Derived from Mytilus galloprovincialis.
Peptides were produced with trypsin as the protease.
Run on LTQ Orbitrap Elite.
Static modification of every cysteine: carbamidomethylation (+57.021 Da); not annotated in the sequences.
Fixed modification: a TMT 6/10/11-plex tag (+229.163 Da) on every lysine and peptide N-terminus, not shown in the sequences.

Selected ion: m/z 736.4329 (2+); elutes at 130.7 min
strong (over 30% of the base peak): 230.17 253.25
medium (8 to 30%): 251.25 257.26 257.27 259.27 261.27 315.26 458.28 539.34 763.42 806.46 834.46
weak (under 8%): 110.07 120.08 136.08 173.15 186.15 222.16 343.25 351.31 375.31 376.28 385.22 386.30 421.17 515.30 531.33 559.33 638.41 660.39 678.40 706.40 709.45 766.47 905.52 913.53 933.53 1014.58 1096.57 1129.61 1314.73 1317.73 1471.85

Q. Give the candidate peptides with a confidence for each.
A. LDTFGAVYK
Posterior probability: 99%

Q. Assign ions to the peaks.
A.
230.17  cleaved tag
458.28  b2
834.46  b6
763.42  b5
539.34  y2
806.46  a6
315.26  a1
376.28  y1
559.33  b3
343.25  b1
766.47  y5
638.41  y3
933.53  b7
678.40  a4
706.40  b4
1471.85  prec
531.33  a3
709.45  y4
913.53  y6
1014.58  y7
1129.61  y8
905.52  a7
120.08  Imm-F
421.17  internal-DTFG
136.08  Imm-Y

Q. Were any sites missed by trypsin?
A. No, none.

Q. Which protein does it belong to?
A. 40S ribosomal protein S7 (MGAL_10B002301, A0A8B6BRR2), residues 175 to 183.

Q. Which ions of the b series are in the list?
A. b1, b2, b3, b4, b5, b6 and b7.